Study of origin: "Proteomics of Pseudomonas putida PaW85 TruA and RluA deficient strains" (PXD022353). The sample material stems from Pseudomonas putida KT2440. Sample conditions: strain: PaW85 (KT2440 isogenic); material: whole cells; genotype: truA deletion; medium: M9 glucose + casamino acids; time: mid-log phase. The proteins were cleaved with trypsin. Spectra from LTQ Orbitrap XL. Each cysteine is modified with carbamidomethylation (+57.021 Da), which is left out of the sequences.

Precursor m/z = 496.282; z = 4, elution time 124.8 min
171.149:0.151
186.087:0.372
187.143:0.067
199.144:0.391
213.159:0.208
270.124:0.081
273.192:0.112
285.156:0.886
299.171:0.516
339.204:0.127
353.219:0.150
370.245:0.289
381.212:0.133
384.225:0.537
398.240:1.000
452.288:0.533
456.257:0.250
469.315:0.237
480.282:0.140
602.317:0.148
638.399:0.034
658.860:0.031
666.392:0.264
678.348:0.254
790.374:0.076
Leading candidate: RVAEPLITLAKEDSVANR
Chance of being right: 60%
Other candidates: something else (40%)
Fragment assignments: 456.257 (b4), 602.317 (y11++), 638.399 (a6), 658.860 (y12++), 666.392 (b6), 790.374 (y7)